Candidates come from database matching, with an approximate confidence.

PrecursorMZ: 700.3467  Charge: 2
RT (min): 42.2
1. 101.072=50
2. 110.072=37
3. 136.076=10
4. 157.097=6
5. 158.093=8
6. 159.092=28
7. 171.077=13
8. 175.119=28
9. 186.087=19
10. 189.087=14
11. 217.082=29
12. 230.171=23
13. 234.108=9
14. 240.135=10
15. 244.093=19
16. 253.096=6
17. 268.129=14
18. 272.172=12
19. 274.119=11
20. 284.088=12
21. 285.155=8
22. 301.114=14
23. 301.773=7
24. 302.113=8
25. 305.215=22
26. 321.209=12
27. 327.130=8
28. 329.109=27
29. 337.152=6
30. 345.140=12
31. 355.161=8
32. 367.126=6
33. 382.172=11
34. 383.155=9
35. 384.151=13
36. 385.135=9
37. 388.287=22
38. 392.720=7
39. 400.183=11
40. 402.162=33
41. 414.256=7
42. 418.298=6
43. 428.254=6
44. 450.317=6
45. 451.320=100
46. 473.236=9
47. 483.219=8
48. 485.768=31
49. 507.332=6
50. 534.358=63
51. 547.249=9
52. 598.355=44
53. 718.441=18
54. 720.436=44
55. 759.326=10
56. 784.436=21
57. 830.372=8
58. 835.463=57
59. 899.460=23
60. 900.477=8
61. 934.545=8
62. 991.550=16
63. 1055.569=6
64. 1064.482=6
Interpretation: TDQGVDWM(ox)K(tmtpro) (very strong, 99%)
Calculated mass: 1398.6774 Da
Share of listed intensity explained: 56%
Backbone bonds with an ion: 7 of 8
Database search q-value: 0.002
What each peak is:
mz,ion
101.072,imm(Q)
159.092,imm(W)
189.087,a2
217.082,b2
285.155,QGV internal
301.114,DQG internal
305.215,tag ion
327.130,b3-H2O
345.140,b3
384.151,b4-H2O
385.135,b4-NH3
400.183,DQGV internal
402.162,b4
451.320,y1
483.219,b5-H2O
534.358,y2-CH4SO
598.355,y2
720.436,y3-CH4SO
784.436,y3
835.463,y4-CH4SO
899.460,y4
991.550,y6-CH4SO

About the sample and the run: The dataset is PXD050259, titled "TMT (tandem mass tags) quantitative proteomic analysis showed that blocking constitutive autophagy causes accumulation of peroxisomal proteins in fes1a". The origin of the sample is Arabidopsis thaliana. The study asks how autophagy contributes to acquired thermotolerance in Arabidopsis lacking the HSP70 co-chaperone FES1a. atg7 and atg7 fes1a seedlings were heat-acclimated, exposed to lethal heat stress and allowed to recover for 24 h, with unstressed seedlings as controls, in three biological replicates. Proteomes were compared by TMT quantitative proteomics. The sample: material: seedlings; medium: MS solid medium. Proteolytic enzyme: trypsin. Instrument = Q Exactive HF; fragmentation = HCD.